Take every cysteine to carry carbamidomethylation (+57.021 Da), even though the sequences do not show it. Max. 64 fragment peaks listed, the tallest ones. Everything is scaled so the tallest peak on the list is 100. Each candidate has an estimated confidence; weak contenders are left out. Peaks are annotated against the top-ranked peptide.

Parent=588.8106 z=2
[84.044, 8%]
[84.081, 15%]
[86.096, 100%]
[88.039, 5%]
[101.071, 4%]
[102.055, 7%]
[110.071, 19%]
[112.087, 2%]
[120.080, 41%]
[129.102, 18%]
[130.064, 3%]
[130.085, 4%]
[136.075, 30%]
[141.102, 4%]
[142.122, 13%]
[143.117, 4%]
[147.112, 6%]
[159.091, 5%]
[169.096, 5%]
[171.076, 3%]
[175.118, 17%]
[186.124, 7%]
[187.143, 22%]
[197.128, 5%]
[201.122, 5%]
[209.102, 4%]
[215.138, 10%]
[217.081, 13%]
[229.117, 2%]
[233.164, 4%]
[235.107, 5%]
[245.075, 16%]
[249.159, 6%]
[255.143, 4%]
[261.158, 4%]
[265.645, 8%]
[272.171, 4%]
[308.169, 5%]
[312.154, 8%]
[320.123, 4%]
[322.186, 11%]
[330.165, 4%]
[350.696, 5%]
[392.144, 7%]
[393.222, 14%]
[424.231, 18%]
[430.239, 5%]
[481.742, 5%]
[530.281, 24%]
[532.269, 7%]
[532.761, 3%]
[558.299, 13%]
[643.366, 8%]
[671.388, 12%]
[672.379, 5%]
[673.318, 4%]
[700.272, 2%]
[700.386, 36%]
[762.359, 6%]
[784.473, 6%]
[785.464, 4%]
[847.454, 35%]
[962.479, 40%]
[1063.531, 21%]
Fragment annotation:
| m/z | ion |
|---|---|
| 86.096 | L/I immonium |
| 88.039 | D immonium |
| 110.071 | H immonium |
| 112.087 | R-NH3 immonium |
| 120.080 | F immonium |
| 175.118 | y(1) |
| 187.143 | a(2) |
| 197.128 | b(2)-H2O |
| 209.102 | int(HA) |
| 215.138 | b(2) |
| 217.081 | int(TD) |
| 308.169 | int(GLH) |
| 312.154 | b(3)-H2O |
| 320.123 | int(DFG) |
| 322.186 | y(2) |
| 330.165 | b(3) |
| 350.696 | y(6) 2+ |
| 393.222 | y(3) |
| 424.231 | y(7) 2+ |
| 481.742 | y(8) 2+ |
| 530.281 | y(4) |
| 532.269 | y(9) 2+ |
| 643.366 | y(5) |
| 700.386 | y(6) |
| 847.454 | y(7) |
| 962.479 | y(8) |
| 1063.531 | y(9) |
Best candidate: ITDFGLHAFR - 0.99
Modifications: none
Molecular formula: C55H81N15O14
Share of listed intensity explained: 65%
Bond coverage: 9 of 9
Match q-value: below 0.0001
Protein match: Guanylate cyclase (MEDL_48996, A0A8S3TZ56)
Protein positions: 671-680
Species: Mytilus edulis
Residues whose order the peaks leave open: none

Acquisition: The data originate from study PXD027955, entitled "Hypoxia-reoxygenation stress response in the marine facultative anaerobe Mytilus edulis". Taxonomy: Mytilus edulis. The sample: material: digestive gland mitochondria; extract: phosphoprotein enrichment; treatment: hypoxia-reoxygenation (10 min anoxia, 15 min reoxygenation). Protease for the digest: trypsin. Data were collected on Q Exactive.